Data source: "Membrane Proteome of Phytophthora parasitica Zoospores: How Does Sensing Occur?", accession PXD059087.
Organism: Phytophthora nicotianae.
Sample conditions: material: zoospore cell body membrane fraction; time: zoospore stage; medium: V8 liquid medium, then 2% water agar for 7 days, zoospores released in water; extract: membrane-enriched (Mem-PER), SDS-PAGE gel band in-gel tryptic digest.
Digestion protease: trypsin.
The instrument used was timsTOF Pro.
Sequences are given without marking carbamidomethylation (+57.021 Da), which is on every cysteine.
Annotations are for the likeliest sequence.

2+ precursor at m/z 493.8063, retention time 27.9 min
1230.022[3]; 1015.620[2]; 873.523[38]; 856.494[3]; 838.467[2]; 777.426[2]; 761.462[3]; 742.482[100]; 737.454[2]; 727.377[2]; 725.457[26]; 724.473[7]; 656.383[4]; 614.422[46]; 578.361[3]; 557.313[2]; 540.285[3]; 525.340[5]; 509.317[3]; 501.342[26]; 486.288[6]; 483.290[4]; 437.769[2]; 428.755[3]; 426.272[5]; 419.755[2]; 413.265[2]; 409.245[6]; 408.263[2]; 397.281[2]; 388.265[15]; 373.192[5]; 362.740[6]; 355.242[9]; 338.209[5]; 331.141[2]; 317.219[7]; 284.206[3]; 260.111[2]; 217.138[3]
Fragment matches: 317.219 y3, 501.342 y5, 614.422 y6, 742.482 y7, 873.523 y8, 373.192 b3, 725.457 y7-NH3, 856.494 y8-NH3, 428.755 y8-NH3++, 217.138 a2, 397.281 internal IIAV, 426.272 internal QIIA
Top hit: LMQIIAVAK [0.98]
Share of listed intensity explained: 71%; Bond coverage: 5 of 8; Precursor neutral mass: 985.598 Da; Residues the ladder does not order: I5-A6, V7-K9